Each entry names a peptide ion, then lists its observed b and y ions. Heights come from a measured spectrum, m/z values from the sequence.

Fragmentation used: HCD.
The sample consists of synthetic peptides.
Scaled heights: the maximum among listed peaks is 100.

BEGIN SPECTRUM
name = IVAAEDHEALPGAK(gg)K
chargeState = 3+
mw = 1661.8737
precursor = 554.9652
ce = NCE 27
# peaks
mass 147.113, I 1, id y1
mass 213.160, I 16, id b2
mass 284.197, I 2, id b3
mass 307.685, I 14, id y5++
mass 389.251, I 2, id y2
mass 468.725, I 2, id b9++
mass 517.309, I 3, id y4
mass 532.796, I 3, id y9++
mass 590.309, I 2, id y10++
mass 614.362, I 25, id y5
mass 654.831, I 3, id y11++
mass 690.349, I 10, id y12++
mass 725.868, I 100, id y13++
mass 727.446, I 2, id y6
mass 775.402, I 19, id y14++
mass 798.483, I 3, id y7
mass 927.526, I 2, id y8
mass 936.442, I 6, id b9
mass 1049.526, I 4, id b10
END SPECTRUM

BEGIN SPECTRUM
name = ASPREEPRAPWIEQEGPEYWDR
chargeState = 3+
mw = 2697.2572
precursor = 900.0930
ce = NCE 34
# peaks
mass 175.119, I 92, id y1
mass 462.238, I 17, id b8++
mass 541.273, I 8, id b5
mass 639.289, I 33, id y4
mass 670.315, I 50, id b6
mass 695.865, I 8, id b12++
mass 760.386, I 17, id b13++
mass 824.416, I 17, id b14++
mass 865.384, I 17, id y6
mass 888.937, I 25, id b15++
mass 917.448, I 17, id b16++
mass 922.405, I 50, id y7
mass 1014.982, I 100, id y16++
mass 1030.495, I 50, id b18++
mass 1051.448, I 17, id y8
mass 1112.027, I 8, id b19++
mass 1179.506, I 17, id y9
mass 1262.580, I 50, id b21++
mass 1308.549, I 17, id y10
END SPECTRUM

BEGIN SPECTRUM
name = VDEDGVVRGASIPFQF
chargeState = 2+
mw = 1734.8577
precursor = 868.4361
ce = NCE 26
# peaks
mass 215.103, I 2, id b2
mass 294.145, I 26, id y2
mass 441.213, I 4, id y3
mass 459.172, I 1, id b4
mass 516.194, I 2, id b5
mass 538.266, I 100, id y4
mass 615.262, I 2, id b6
mass 648.333, I 2, id b13++
mass 651.350, I 4, id y5
mass 721.867, I 1, id b14++
mass 785.897, I 5, id b15++
mass 870.432, I 3, id b8
mass 998.490, I 5, id b10
mass 1022.542, I 3, id y9
mass 1085.522, I 5, id b11
mass 1121.610, I 3, id y10
mass 1198.606, I 95, id b12
mass 1442.727, I 10, id b14
END SPECTRUM

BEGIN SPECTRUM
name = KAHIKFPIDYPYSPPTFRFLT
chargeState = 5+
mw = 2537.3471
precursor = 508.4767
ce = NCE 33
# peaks
mass 120.066, I 37, id y1
mass 337.198, I 20, id b3
mass 363.227, I 13, id b6++
mass 411.753, I 15, id b7++
mass 441.248, I 14, id y7++
mass 450.282, I 22, id b4
mass 468.295, I 31, id b8++
mass 489.774, I 47, id y8++
mass 525.808, I 100, id b9++
mass 536.319, I 16, id y4
mass 607.340, I 70, id b10++
mass 655.866, I 23, id b11++
mass 683.388, I 41, id y5
mass 725.446, I 20, id b6
mass 737.398, I 15, id b12++
mass 780.914, I 8, id b13++
mass 784.435, I 25, id y6
mass 881.488, I 40, id y7
mass 978.541, I 30, id y8
mass 1065.573, I 22, id y9
END SPECTRUM

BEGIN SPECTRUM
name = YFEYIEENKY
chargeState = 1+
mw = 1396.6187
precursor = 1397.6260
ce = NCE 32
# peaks
mass 310.176, I 13, id y2
mass 311.139, I 42, id b2
mass 424.219, I 13, id y3
mass 440.182, I 100, id b3
mass 553.262, I 22, id y4
mass 603.245, I 37, id b4
mass 682.304, I 27, id y5
mass 716.329, I 11, id b5
mass 795.388, I 11, id y6
mass 845.372, I 9, id b6
mass 958.452, I 6, id y7
mass 974.414, I 6, id b7
mass 1087.494, I 4, id y8
mass 1088.457, I 1, id b8
mass 1234.563, I 3, id y9
END SPECTRUM

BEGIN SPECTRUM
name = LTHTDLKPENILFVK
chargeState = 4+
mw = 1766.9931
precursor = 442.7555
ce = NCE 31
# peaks
mass 147.113, I 87, id y1
mass 197.128, I 4, id y3++
mass 215.139, I 5, id b2
mass 227.126, I 2, id b4++
mass 246.181, I 62, id y2
mass 253.670, I 3, id y4++
mass 284.640, I 2, id b5++
mass 310.213, I 2, id y5++
mass 352.198, I 17, id b3
mass 383.868, I 2, id b10+++
mass 393.250, I 100, id y3
mass 405.229, I 1, id b7++
mass 453.246, I 10, id b4
mass 453.756, I 2, id b8++
mass 480.282, I 15, id y8++
mass 506.334, I 74, id y4
mass 518.277, I 18, id b9++
mass 518.628, I 8, id y13+++
mass 544.329, I 3, id y9++
mass 552.310, I 15, id y14+++
mass 568.273, I 36, id b5
mass 575.299, I 35, id b10++
mass 600.871, I 1, id y10++
mass 619.418, I 7, id y5
mass 631.841, I 16, id b11++
mass 658.385, I 3, id y11++
mass 681.357, I 30, id b6
mass 708.909, I 11, id y12++
mass 733.461, I 6, id y6
mass 809.452, I 8, id b7
mass 811.451, I 1, id b14++
mass 862.503, I 3, id y7
mass 959.556, I 24, id y8
mass 1087.651, I 2, id y9
mass 1149.590, I 4, id b10
END SPECTRUM

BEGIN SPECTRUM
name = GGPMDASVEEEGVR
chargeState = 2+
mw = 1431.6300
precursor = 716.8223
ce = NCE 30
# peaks
mass 175.119, I 13, id y1
mass 212.103, I 58, id b3
mass 331.209, I 19, id y3
mass 343.143, I 7, id b4
mass 458.170, I 16, id b5
mass 460.251, I 13, id y4
mass 529.208, I 9, id b6
mass 589.294, I 19, id y5
mass 616.240, I 4, id b7
mass 659.801, I 52, id y12++
mass 688.312, I 2, id y13++
mass 715.308, I 2, id b8
mass 718.337, I 52, id y6
mass 817.405, I 40, id y7
mass 904.437, I 100, id y8
mass 975.474, I 73, id y9
mass 1090.501, I 95, id y10
mass 1221.542, I 23, id y11
END SPECTRUM

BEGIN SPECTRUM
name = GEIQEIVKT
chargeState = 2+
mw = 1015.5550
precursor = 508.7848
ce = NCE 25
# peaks
mass 120.066, I 23, id y1
mass 187.071, I 62, id b2
mass 248.160, I 100, id y2
mass 300.155, I 28, id b3
mass 347.229, I 27, id y3
mass 359.211, I 8, id y6++
mass 415.753, I 67, id y7++
mass 428.214, I 11, id b4
mass 449.256, I 6, id b8++
mass 460.313, I 19, id y4
mass 480.274, I 2, id y8++
mass 557.257, I 20, id b5
mass 589.356, I 58, id y5
mass 670.341, I 38, id b6
mass 717.414, I 100, id y6
mass 769.409, I 66, id b7
mass 830.498, I 82, id y7
mass 897.504, I 3, id b8
END SPECTRUM

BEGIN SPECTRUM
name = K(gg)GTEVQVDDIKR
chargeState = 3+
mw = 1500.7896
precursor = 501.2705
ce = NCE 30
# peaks
mass 175.119, I 17, id y1
mass 208.653, I 10, id y3++
mass 265.632, I 1, id b4++
mass 266.166, I 8, id y4++
mass 300.167, I 6, id b2
mass 303.214, I 9, id y2
mass 315.166, I 7, id b5++
mass 323.680, I 14, id y5++
mass 373.214, I 14, id y6++
mass 401.214, I 4, id b3
mass 416.298, I 17, id y3
mass 428.730, I 17, id b7++
mass 437.243, I 7, id y7++
mass 486.777, I 7, id y8++
mass 530.257, I 41, id b4
mass 531.325, I 26, id y4
mass 551.299, I 3, id y9++
mass 601.822, I 9, id y10++
mass 629.325, I 52, id b5
mass 630.333, I 32, id y11++
mass 646.352, I 100, id y5
mass 745.420, I 70, id y6
mass 757.384, I 29, id b6
mass 856.452, I 16, id b7
mass 873.479, I 18, id y7
mass 972.547, I 5, id y8
mass 1086.506, I 2, id b9
END SPECTRUM

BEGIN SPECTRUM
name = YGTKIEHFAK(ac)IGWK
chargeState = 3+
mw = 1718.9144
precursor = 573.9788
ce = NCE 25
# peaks
mass 147.113, I 55, id y1
mass 221.092, I 7, id b2
mass 322.140, I 8, id b3
mass 372.724, I 78, id y6++
mass 390.214, I 11, id y3
mass 415.214, I 69, id b7++
mass 446.258, I 35, id y7++
mass 488.748, I 35, id b8++
mass 503.298, I 9, id y4
mass 514.787, I 19, id y8++
mass 524.267, I 12, id b9++
mass 609.319, I 36, id b10++
mass 635.851, I 23, id y10++
mass 665.861, I 23, id b11++
mass 673.403, I 28, id y5
mass 694.372, I 30, id b12++
mass 699.898, I 24, id y11++
mass 744.440, I 57, id y6
mass 750.422, I 47, id y12++
mass 778.933, I 100, id y13++
mass 787.412, I 23, id b13++
mass 829.420, I 38, id b7
mass 891.509, I 51, id y7
END SPECTRUM

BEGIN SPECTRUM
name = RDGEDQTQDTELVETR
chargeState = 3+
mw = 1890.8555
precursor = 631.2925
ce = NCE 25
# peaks
mass 175.119, I 6, id y1
mass 252.642, I 4, id y4++
mass 272.135, I 2, id b2
mass 276.167, I 33, id y2
mass 287.117, I 2, id b5++
mass 309.184, I 6, id y5++
mass 351.146, I 11, id b6++
mass 373.706, I 2, id y6++
mass 401.670, I 36, id b7++
mass 405.209, I 73, id y3
mass 424.230, I 9, id y7++
mass 458.199, I 17, id b4
mass 465.699, I 8, id b8++
mass 481.743, I 2, id y8++
mass 504.278, I 100, id y4
mass 523.213, I 21, id b9++
mass 545.772, I 11, id y9++
mass 573.226, I 32, id b5
mass 573.737, I 39, id b10++
mass 596.296, I 10, id y10++
mass 617.362, I 99, id y5
mass 638.258, I 31, id b11++
mass 694.800, I 16, id b12++
mass 701.285, I 74, id b6
mass 744.334, I 4, id b13++
mass 746.404, I 52, id y6
mass 802.333, I 37, id b7
mass 847.452, I 37, id y7
mass 930.391, I 19, id b8
mass 962.479, I 74, id y8
mass 1045.418, I 15, id b9
mass 1090.537, I 19, id y9
mass 1146.466, I 5, id b10
mass 1191.585, I 4, id y10
mass 1275.508, I 12, id b11
mass 1388.592, I 2, id b12
END SPECTRUM

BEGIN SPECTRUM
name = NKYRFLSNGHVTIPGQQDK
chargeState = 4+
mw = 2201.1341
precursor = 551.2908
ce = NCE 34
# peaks
mass 136.074, I 10, id Y immonium
mass 147.113, I 14, id y1
mass 243.145, I 2, id b2
mass 262.140, I 5, id y2
mass 336.669, I 44, id y6++
mass 390.198, I 6, id y3
mass 406.544, I 19, id b10+++
mass 411.735, I 2, id b6++
mass 439.567, I 4, id b11+++
mass 473.249, I 19, id b12+++
mass 518.257, I 4, id y4
mass 540.783, I 10, id b9++
mass 543.295, I 5, id b14+++
mass 562.310, I 1, id b4
mass 575.278, I 19, id y5
mass 609.312, I 47, id b10++
mass 654.006, I 3, id y17+++
mass 658.847, I 9, id b11++
mass 672.331, I 100, id y6
mass 696.704, I 2, id y18+++
mass 709.378, I 10, id b5
mass 765.912, I 3, id b13++
mass 785.415, I 7, id y7
mass 822.462, I 2, id b6
mass 886.463, I 8, id y8
mass 985.531, I 2, id y9
mass 1023.537, I 1, id b8
mass 1080.558, I 5, id b9
END SPECTRUM